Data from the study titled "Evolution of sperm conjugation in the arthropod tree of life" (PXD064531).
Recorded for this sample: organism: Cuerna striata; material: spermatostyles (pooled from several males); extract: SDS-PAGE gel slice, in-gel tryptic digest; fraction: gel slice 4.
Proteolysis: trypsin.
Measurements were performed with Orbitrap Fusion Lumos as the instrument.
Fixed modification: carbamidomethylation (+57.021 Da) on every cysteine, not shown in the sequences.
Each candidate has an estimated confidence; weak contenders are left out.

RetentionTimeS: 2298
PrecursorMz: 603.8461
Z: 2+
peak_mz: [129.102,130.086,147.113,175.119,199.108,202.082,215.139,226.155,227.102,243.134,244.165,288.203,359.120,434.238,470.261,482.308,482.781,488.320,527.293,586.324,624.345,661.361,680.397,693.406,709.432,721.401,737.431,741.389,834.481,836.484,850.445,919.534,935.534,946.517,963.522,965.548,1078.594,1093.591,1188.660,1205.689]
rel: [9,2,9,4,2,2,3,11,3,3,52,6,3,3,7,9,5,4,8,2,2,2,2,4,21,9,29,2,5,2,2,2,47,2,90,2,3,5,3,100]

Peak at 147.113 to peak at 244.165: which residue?
For a gap of 97.052, the match is proline (P), with residue mass 97.053.

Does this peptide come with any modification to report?
None.

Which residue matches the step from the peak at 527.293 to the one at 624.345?
Spacing 97.052 -> proline (P), residue mass 97.053.

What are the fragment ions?
* 129.102 = y1-H2O
* 130.086 = y1-NH3
* 147.113 = y1
* 199.108 = int. PE-CO
* 215.139 = a2
* 226.155 = y2-H2O
* 227.102 = int. PE
* 243.134 = b2
* 244.165 = y2
* 470.261 = y4
* 482.781 = y8++
* 527.293 = b4
* 624.345 = b5
* 680.397 = y6
* 709.432 = a6
* 737.431 = b6
* 834.481 = b7
* 935.534 = a8
* 963.522 = b8
* 1093.591 = y9

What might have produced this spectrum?
1. LEQRPIPEPK, probability 0.99

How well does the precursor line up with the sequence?
m/z (calc) = 603.8457; error = +0.7 ppm.